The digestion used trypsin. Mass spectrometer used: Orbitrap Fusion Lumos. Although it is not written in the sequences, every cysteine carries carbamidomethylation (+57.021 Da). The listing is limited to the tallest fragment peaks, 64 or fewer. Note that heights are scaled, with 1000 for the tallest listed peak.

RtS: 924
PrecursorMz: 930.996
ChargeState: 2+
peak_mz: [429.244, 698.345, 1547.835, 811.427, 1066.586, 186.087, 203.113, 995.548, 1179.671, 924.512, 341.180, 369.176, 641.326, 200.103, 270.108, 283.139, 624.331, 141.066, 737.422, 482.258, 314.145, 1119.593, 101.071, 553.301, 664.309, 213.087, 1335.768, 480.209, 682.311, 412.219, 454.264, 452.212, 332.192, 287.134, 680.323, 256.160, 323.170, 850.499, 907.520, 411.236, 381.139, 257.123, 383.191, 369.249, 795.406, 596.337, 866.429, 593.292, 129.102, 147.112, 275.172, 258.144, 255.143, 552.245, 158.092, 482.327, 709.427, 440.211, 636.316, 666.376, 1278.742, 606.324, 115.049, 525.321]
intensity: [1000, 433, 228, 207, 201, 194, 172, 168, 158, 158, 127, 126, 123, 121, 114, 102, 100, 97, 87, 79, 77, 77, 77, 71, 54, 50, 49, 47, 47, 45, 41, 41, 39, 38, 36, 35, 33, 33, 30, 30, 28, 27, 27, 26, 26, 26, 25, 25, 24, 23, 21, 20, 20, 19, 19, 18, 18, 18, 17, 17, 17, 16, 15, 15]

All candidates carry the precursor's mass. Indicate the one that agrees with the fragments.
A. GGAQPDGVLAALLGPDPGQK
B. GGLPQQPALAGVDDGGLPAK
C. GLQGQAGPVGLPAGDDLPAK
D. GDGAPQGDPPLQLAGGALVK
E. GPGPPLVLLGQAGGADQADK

GGAQPDGVLAALLGPDPGQK, option A.

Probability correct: 99%
Ions assigned: 101.071 is imm. Q; 115.049 is b2; 129.102 is y1-H2O; 147.112 is y1; 158.092 is a3; 186.087 is b3; 200.103 is internal AQ; 213.087 is internal PD; 257.123 is internal GAQ; 258.144 is y2-NH3; 270.108 is internal PDG; 275.172 is y2; 283.139 is internal PGQ; 314.145 is b4; 332.192 is y3; 369.176 is internal PDGV; 369.249 is internal LAAL; 383.191 is internal LGPD; 411.236 is y4-H2O; 412.219 is y4-NH3; 429.244 is y4; 482.258 is internal PDGVL; 641.326 is y6; 664.309 is b8-H2O; 682.311 is b8; 698.345 is y7; 795.406 is b9; 811.427 is y8; 866.429 is b10; 924.512 is y9; 995.548 is y10; 1066.586 is y11; 1179.671 is y12; 1278.742 is y13; 1335.768 is y14; 1547.835 is y16